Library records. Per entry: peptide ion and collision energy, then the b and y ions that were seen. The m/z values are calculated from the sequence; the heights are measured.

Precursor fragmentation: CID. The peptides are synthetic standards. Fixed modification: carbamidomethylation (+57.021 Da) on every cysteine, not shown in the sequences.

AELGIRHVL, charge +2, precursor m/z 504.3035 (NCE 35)
201.087 (I=19) (b2)
231.170 (I=5) (y2)
314.171 (I=3) (b3)
319.211 (I=1) (y5++)
347.722 (I=9) (y6++)
368.229 (I=4) (y3)
371.193 (I=4) (b4)
389.222 (I=26) (b7++)
404.264 (I=59) (y7++)
438.756 (I=100) (b8++)
468.785 (I=7) (y8++)
484.277 (I=2) (b5)
524.330 (I=14) (y4)
637.414 (I=6) (y5)
640.378 (I=7) (b6)
694.436 (I=31) (y6)
777.437 (I=30) (b7)
807.520 (I=22) (y7)
876.505 (I=3) (b8)
936.562 (I=1) (y8)

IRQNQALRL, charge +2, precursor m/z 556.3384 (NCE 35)
270.192 (I=3) (b2)
288.203 (I=1) (y2)
356.198 (I=1) (b6++)
357.716 (I=1) (y6++)
398.251 (I=1) (b3)
401.287 (I=2) (y3)
412.741 (I=2) (b7++)
421.746 (I=1) (y7++)
472.324 (I=2) (y4)
490.791 (I=31) (b8++)
499.796 (I=100) (y8++)
512.294 (I=4) (b4)
600.383 (I=1) (y5)
640.353 (I=2) (b5)
711.390 (I=4) (b6)
714.426 (I=2) (y6)
824.474 (I=5) (b7)
842.484 (I=7) (y7)
980.575 (I=1) (b8)
998.585 (I=1) (y8)

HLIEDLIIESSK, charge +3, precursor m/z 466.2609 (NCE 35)
147.113 (I=1) (y1)
234.145 (I=1) (y2)
247.142 (I=1) (b4++)
251.150 (I=1) (b2)
282.155 (I=24) (y5++)
304.656 (I=1) (b5++)
321.177 (I=5) (y3)
338.697 (I=37) (y6++)
361.198 (I=16) (b6++)
364.234 (I=1) (b3)
395.239 (I=13) (y7++)
417.740 (I=52) (b7++)
450.219 (I=23) (y4)
452.753 (I=2) (y8++)
474.282 (I=4) (b8++)
493.277 (I=1) (b4)
517.274 (I=1) (y9++)
538.803 (I=5) (b9++)
563.304 (I=100) (y5)
573.816 (I=1) (y10++)
582.319 (I=3) (b10++)
608.304 (I=20) (b5)
630.358 (I=1) (y11++)
676.388 (I=22) (y6)
721.388 (I=68) (b6)
789.472 (I=1) (y7)
834.472 (I=17) (b7)
904.499 (I=1) (y8)
947.556 (I=1) (b8)
1033.541 (I=1) (y9)

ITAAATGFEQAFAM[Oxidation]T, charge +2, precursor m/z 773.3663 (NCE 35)
267.101 (I=23) (y2)
286.176 (I=4) (b3)
338.138 (I=32) (y3)
357.213 (I=12) (b4)
428.250 (I=27) (b5)
485.206 (I=41) (y4)
529.298 (I=28) (b6)
556.244 (I=23) (y5)
586.320 (I=15) (b7)
684.302 (I=52) (y6)
733.388 (I=69) (b8)
813.345 (I=65) (y7)
862.430 (I=41) (b9)
960.413 (I=19) (y8)
990.489 (I=45) (b10)
1017.435 (I=51) (y9)
1061.526 (I=75) (b11)
1118.482 (I=59) (y10)
1189.519 (I=25) (y11)
1208.595 (I=100) (b12)
1260.557 (I=13) (y12)
1279.632 (I=64) (b13)
1331.594 (I=1) (y13)
1426.667 (I=2) (b14)

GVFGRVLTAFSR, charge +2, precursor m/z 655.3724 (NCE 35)
262.151 (I=7) (y2)
304.166 (I=4) (b3)
308.682 (I=1) (b6++)
361.187 (I=7) (b4)
365.224 (I=1) (b7++)
397.232 (I=1) (y7++)
409.219 (I=19) (y3)
451.266 (I=2) (b9++)
475.283 (I=8) (y8++)
480.257 (I=28) (y4)
503.793 (I=9) (y9++)
517.288 (I=33) (b5)
524.801 (I=1) (b10++)
577.327 (I=13) (y10++)
581.304 (I=64) (y5)
616.357 (I=12) (b6)
626.862 (I=6) (y11++)
694.388 (I=74) (y6)
729.441 (I=25) (b7)
793.457 (I=100) (y7)
830.488 (I=21) (b8)
901.525 (I=48) (b9)
949.558 (I=1) (y8)
1006.579 (I=2) (y9)
1048.594 (I=50) (b10)
1135.626 (I=38) (b11)
1153.648 (I=23) (y10)

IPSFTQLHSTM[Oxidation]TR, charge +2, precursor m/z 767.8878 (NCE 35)
276.167 (I=1) (y2)
298.176 (I=1) (b3)
423.202 (I=2) (y3)
431.216 (I=1) (y7++)
445.245 (I=3) (b4)
462.751 (I=2) (b8++)
495.245 (I=1) (y8++)
506.267 (I=2) (b9++)
524.250 (I=8) (y4)
545.769 (I=2) (y9++)
546.292 (I=3) (b5)
611.282 (I=26) (y5)
619.303 (I=9) (y10++)
662.819 (I=24) (y11++)
674.351 (I=10) (b6)
680.832 (I=2) (b12++)
711.346 (I=100) (y12++)
748.341 (I=35) (y6)
787.435 (I=5) (b7)
861.425 (I=13) (y7)
924.494 (I=15) (b8)
989.483 (I=7) (y8)
1011.526 (I=3) (b9)
1090.531 (I=10) (y9)
1112.573 (I=3) (b10)
1237.599 (I=5) (y10)
1259.609 (I=2) (b11)
1324.631 (I=8) (y11)
1360.657 (I=2) (b12)
1421.684 (I=1) (y12)

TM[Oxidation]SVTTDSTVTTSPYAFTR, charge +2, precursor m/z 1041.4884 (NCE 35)
336.122 (I=1) (b3)
423.235 (I=10) (y3)
435.191 (I=5) (b4)
494.272 (I=8) (y4)
522.261 (I=1) (y9++)
536.238 (I=3) (b5)
622.320 (I=2) (y11++)
637.286 (I=3) (b6)
657.336 (I=3) (y5)
723.349 (I=1) (y13++)
752.313 (I=11) (b7)
754.388 (I=100) (y6)
773.873 (I=3) (y14++)
824.397 (I=3) (y15++)
839.345 (I=5) (b8)
841.420 (I=84) (y7)
917.447 (I=2) (y17++)
940.393 (I=8) (b9)
942.468 (I=39) (y8)
990.965 (I=4) (y18++)
1043.516 (I=2) (y9)
1140.509 (I=7) (b11)
1142.584 (I=32) (y10)
1241.557 (I=9) (b12)
1243.632 (I=22) (y11)
1328.589 (I=11) (b13)
1330.664 (I=30) (y12)
1425.641 (I=1) (b14)
1445.691 (I=15) (y13)
1546.738 (I=13) (y14)
1588.705 (I=2) (b15)
1647.786 (I=29) (y15)
1659.742 (I=5) (b16)
1746.854 (I=3) (y16)
1806.810 (I=3) (b17)
1833.886 (I=6) (y17)

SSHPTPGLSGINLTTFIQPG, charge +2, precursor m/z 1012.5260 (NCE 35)
301.151 (I=1) (y3)
312.130 (I=1) (b3)
414.235 (I=1) (y4)
461.225 (I=1) (b10++)
510.231 (I=2) (b5)
561.303 (I=1) (y5)
607.283 (I=1) (b6)
631.330 (I=1) (b13++)
662.351 (I=1) (y6)
664.305 (I=1) (b7)
681.854 (I=1) (b14++)
732.378 (I=1) (b15++)
763.398 (I=1) (y7)
777.389 (I=3) (b8)
805.912 (I=5) (b16++)
862.454 (I=22) (b17++)
864.421 (I=2) (b9)
876.483 (I=1) (y8)
921.442 (I=1) (b10)
926.484 (I=100) (b18++)
969.010 (I=1) (y19++)
975.010 (I=1) (b19++)
990.525 (I=3) (y9)
1034.526 (I=5) (b11)
1103.609 (I=1) (y10)
1148.569 (I=2) (b12)
1160.631 (I=1) (y11)
1247.663 (I=1) (y12)
1261.654 (I=5) (b13)
1360.747 (I=1) (y13)
1362.701 (I=4) (b14)
1417.769 (I=1) (y14)
1463.749 (I=4) (b15)
1514.821 (I=1) (y15)
1610.817 (I=4) (b16)
1615.869 (I=1) (y16)
1712.922 (I=1) (y17)
1723.901 (I=11) (b17)
1851.960 (I=5) (b18)

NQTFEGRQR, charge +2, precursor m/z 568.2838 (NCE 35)
175.119 (I=17) (y1)
243.109 (I=44) (b2)
258.654 (I=12) (y4++)
303.178 (I=27) (y2)
323.175 (I=5) (y5++)
344.156 (I=14) (b3)
396.709 (I=14) (y6++)
417.199 (I=11) (b7++)
447.233 (I=40) (y7++)
459.279 (I=10) (y3)
481.228 (I=13) (b8++)
491.225 (I=11) (b4)
511.262 (I=31) (y8++)
516.300 (I=100) (y4)
620.267 (I=12) (b5)
645.343 (I=15) (y5)
677.289 (I=8) (b6)
792.411 (I=14) (y6)
833.390 (I=37) (b7)
893.459 (I=26) (y7)
961.449 (I=40) (b8)
1021.517 (I=1) (y8)

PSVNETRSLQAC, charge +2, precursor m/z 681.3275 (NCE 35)
250.086 (I=21) (y2)
284.160 (I=4) (b3)
378.144 (I=12) (y3)
392.701 (I=1) (b7++)
398.203 (I=2) (b4)
482.729 (I=1) (y8++)
527.246 (I=13) (b5)
539.751 (I=8) (y9++)
556.788 (I=67) (b10++)
578.260 (I=16) (y5)
589.285 (I=2) (y10++)
592.307 (I=100) (b11++)
628.294 (I=7) (b6)
734.361 (I=18) (y6)
784.395 (I=23) (b7)
835.409 (I=28) (y7)
871.427 (I=9) (b8)
964.452 (I=10) (y8)
984.511 (I=47) (b9)
1078.495 (I=13) (y9)
1112.569 (I=30) (b10)
1177.563 (I=9) (y10)
1183.607 (I=30) (b11)
1264.595 (I=11) (y11)

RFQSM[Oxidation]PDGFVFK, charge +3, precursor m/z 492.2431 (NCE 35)
147.113 (I=1) (y1)
197.128 (I=1) (y3++)
216.621 (I=1) (b3++)
260.137 (I=2) (b4++)
270.663 (I=1) (y4++)
294.181 (I=2) (y2)
299.173 (I=1) (y5++)
304.177 (I=3) (b2)
333.655 (I=33) (b5++)
382.181 (I=6) (b6++)
393.250 (I=1) (y3)
405.213 (I=81) (y7++)
432.235 (I=19) (b3)
439.695 (I=3) (b7++)
468.206 (I=4) (b8++)
478.731 (I=8) (y8++)
519.267 (I=7) (b4)
522.247 (I=5) (y9++)
540.318 (I=1) (y4)
541.740 (I=3) (b9++)
586.276 (I=1) (y10++)
591.274 (I=4) (b10++)
597.340 (I=9) (y5)
664.808 (I=4) (b11++)
666.303 (I=37) (b5)
712.366 (I=4) (y6)
763.356 (I=2) (b6)
809.419 (I=100) (y7)
935.404 (I=1) (b8)
956.455 (I=1) (y8)
1043.487 (I=1) (y9)
1082.472 (I=1) (b9)
1181.541 (I=1) (b10)

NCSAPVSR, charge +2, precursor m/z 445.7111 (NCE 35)
175.119 (I=3) (y1)
229.640 (I=1) (y4++)
262.151 (I=5) (y2)
265.158 (I=1) (y5++)
275.081 (I=58) (b2)
361.219 (I=1) (y3)
362.113 (I=8) (b3)
388.690 (I=16) (y7++)
433.150 (I=17) (b4)
458.272 (I=49) (y4)
529.309 (I=26) (y5)
530.203 (I=7) (b5)
616.341 (I=100) (y6)
629.271 (I=3) (b6)
776.372 (I=1) (y7)